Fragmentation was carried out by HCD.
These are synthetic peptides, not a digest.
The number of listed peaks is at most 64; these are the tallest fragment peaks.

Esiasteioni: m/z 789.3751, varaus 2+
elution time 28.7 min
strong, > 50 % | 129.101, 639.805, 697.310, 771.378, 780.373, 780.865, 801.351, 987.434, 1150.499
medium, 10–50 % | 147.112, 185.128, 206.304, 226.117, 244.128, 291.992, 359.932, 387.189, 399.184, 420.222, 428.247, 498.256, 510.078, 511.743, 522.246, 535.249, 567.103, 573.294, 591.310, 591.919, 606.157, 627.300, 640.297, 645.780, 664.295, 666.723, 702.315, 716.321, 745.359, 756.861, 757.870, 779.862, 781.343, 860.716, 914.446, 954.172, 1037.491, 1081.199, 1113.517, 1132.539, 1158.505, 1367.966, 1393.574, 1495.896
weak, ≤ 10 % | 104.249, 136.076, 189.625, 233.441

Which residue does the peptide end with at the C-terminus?
K = lysine.

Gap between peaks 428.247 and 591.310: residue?
Measured gap 163.063 versus residue mass 163.063: a match to tyrosine (Y).

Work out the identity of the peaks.
y1-H2O at 129.10 | imm. Y at 136.08 | y1 at 147.11 | b2 at 185.13 | internal-DK at 244.13 | y3 at 420.22 | b4 at 428.25 | b8++ at 522.25 | y4 at 535.25 | b5-H2O at 573.29 | b5 at 591.31 | y9++ at 639.81 | y5 at 664.30 | y10++ at 697.31 | b11++ at 716.32 | p-H2O++ at 780.37 | p-NH3++ at 780.87 | y6 at 801.35 | b7 at 914.45 | y7 at 987.43 | y8 at 1150.50 | b9 at 1158.51

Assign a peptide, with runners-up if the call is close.
ALDKYWHEDC(+57.02)LK
Confidence: secure, 99%